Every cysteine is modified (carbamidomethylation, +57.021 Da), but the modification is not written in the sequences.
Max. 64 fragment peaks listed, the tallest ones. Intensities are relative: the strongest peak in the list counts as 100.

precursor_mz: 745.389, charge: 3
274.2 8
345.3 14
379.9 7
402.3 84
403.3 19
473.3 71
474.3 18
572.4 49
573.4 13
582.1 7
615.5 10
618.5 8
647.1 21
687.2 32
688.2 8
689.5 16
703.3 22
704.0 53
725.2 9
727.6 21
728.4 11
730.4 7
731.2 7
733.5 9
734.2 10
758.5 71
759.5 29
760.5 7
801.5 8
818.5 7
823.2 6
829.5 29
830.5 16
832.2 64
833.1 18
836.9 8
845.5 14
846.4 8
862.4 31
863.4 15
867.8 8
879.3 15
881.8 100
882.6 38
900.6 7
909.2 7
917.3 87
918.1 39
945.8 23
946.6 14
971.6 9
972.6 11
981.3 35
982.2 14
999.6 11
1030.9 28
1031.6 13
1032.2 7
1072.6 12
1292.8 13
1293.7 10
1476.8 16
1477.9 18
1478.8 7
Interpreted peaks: 274.2 = y2, 345.3 = y3, 379.9 = y7²⁺, 402.3 = y4, 403.3 = y4 M+1, 473.3 = y5, 474.3 = y5 M+1, 572.4 = y6, 573.4 = y6 M+1, 582.1 = y11²⁺, 618.5 = b11²⁺, 647.1 = b12²⁺, 687.2 = y13²⁺, 703.3 = b13²⁺, 758.5 = y7, 759.5 = y7 M+1, 823.2 = b15-H2O²⁺, 829.5 = y8, 830.5 = y8 M+1, 832.2 = b15²⁺, 836.9 = y16²⁺, 845.5 = b8-NH3, 846.4 = b8-NH3 M+1, 862.4 = b8, 863.4 = b8 M+1, 881.8 = b16²⁺, 917.3 = b17²⁺, 945.8 = b18²⁺, 981.3 = b19²⁺, 999.6 = y10, 1030.9 = b20²⁺, 1072.6 = b10, 1292.8 = b12, 1293.7 = b12 M+1, 1476.8 = b14, 1477.9 = b14 M+1
Peptide: VNAYNGGWPLYGLAWVAGAVR, 0.99
PTMs: none | Elemental formula: C106H152N28O26 | Cleavages seen: 13 of 20 | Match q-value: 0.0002 | Protein: Uncharacterized protein (CHLRE_12g548350v5, A0A2K3D6E0) | Organism: Chlamydomonas reinhardtii | Precursor neutral mass: 2233.145 Da | Order taken from the database: V1-N5, G6-W8, P9-L10

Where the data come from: Sample from Chlamydomonas reinhardtii. Conditions of this sample: run type: fraction series; strain: UTEX 2337 (cell wall-less); material: whole cells; extract: nuclear extract (CelLytic PN kit); method: size exclusion fractionation (BioSep-SEC-s4000), Orbitrap Fusion; fraction: 27. The protease used was trypsin. Low-resolution MS/MS; allow 0.5 m/z on fragment masses.